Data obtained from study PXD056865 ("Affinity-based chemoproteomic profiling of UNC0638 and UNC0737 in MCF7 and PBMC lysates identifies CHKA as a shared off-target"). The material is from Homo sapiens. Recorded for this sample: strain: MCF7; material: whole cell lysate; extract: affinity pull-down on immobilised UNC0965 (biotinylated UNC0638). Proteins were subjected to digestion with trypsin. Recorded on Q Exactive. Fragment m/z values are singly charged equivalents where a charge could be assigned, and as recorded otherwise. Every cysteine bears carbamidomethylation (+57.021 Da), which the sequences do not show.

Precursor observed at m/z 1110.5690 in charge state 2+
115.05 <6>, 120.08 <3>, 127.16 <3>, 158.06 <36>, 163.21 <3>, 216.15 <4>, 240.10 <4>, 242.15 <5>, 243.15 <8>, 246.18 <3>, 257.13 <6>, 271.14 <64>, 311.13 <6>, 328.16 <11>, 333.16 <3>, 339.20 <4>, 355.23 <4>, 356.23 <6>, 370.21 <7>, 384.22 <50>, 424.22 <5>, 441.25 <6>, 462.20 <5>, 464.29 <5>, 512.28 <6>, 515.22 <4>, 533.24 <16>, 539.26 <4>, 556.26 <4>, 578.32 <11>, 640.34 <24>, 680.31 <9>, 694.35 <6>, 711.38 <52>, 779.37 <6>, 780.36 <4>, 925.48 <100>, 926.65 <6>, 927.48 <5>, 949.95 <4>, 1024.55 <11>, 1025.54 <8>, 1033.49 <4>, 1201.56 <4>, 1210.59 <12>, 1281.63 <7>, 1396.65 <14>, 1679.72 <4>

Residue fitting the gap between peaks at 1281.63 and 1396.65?
A residue mass of 115.03, that of aspartate (D), matches the observed gap of 115.02.

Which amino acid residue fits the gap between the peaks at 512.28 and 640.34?
For a gap of 128.06, the match is glutamine (Q), with residue mass 128.06.

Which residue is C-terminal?
That is lysine (K).

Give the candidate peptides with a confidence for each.
[Carbamyl]-NIIQQAIDAGEVPSYNAFVK
Assignment confidence: 0.90
Next best: none in contention

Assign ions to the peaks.
120.08 [F immonium] | 158.06 [b1] | 242.15 [IQ internal] | 243.15 [a2] | 246.18 [y2] | 257.13 [QQ internal] | 271.14 [b2] | 328.16 [QQA internal] | 355.23 [IIQ internal] | 356.23 [a3] | 370.21 [IQQ internal] | 384.22 [b3] | 441.25 [IQQA internal] | 462.20 [PSYN internal] | 464.29 [y4] | 512.28 [b4] | 533.24 [PSYNA internal] | 578.32 [y5] | 640.34 [b5] | 680.31 [PSYNAF internal] | 694.35 [b6-NH3] | 711.38 [b6] | 925.48 [y8] | 1024.55 [y9] | 1210.59 [y11] | 1281.63 [y12] | 1396.65 [y13]

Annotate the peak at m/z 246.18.
m/z 246.18 is due to y2, that is, the last 2 residues (VK), charge 1+.

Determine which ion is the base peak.
Ion y8 is the peak at m/z 925.48: the last 8 residues (PSYNAFVK), charge 1+.